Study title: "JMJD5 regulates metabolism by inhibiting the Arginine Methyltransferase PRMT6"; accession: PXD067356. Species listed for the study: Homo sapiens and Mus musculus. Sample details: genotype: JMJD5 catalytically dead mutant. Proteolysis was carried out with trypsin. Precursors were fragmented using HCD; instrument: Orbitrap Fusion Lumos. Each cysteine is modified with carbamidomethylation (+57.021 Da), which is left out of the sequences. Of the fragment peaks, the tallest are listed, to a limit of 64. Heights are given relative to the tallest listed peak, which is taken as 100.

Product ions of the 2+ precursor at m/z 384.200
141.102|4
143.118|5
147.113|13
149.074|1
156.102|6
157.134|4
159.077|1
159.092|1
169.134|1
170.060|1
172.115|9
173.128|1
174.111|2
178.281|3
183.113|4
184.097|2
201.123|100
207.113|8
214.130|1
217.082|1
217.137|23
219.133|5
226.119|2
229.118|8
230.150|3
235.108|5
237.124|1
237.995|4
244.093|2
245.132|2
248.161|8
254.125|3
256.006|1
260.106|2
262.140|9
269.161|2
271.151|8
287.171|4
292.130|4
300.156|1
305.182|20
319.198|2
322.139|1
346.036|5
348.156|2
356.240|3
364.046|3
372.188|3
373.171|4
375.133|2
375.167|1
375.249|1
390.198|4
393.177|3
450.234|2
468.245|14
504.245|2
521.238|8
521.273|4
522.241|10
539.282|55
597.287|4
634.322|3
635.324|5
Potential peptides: {"DIAYGTK": "probable"}
Matched intensity: 59%; Observed mass: 766.385 Da; Order taken from the database: D1-I2
Peaks accounted for: 147.113 = y1, 248.161 = y2, 305.182 = y3, 468.245 = y4, 539.282 = y5, 229.118 = b2, 300.156 = b3, 230.150 = y2-H2O, 287.171 = y3-H2O, 450.234 = y4-H2O, 521.273 = y5-H2O, 201.123 = a2, 159.077 = internal GT, 207.113 = internal AY-CO, 235.108 = internal AY, 292.130 = internal AYG, 322.139 = internal YGT, 393.177 = internal AYGT